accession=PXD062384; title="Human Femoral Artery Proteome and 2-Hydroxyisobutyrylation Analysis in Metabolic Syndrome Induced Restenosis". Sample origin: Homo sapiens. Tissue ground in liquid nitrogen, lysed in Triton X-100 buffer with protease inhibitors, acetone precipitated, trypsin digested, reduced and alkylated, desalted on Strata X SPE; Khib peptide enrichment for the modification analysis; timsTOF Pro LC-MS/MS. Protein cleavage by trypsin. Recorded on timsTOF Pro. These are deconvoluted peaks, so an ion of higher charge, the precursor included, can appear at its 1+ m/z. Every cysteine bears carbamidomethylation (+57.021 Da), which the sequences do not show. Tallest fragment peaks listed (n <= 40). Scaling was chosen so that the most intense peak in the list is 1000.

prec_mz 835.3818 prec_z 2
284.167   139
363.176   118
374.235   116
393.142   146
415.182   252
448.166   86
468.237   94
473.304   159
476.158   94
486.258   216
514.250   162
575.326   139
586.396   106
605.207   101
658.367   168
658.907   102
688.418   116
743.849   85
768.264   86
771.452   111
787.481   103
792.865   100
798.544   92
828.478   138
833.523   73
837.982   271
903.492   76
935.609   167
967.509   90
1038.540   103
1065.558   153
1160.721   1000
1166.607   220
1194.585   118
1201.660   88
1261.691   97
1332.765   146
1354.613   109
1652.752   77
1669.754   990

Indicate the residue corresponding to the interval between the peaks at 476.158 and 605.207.
Subtraction gives 129.049, which matches the residue mass of glutamate (E) (129.043).

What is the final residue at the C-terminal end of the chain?
Lysine [K].

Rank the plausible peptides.
SPMCEYMINFIHK
Certainty: 0.99

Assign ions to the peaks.
284.167 -> y_2, 448.166 -> a_4, 476.158 -> b_4, 605.207 -> b_5, 658.367 -> y_5, 768.264 -> b_6, 771.452 -> y_6, 1065.558 -> y_8, 1194.585 -> y_9, 1354.613 -> y_10

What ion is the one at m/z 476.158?
m/z 476.158, ion b_4, the first 4 residues (SPMC), charge 1+.

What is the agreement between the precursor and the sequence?
The computed m/z is 835.3804; the error is therefore +1.7 ppm.

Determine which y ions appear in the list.
y2, y5, y6, y8, y9 and y10.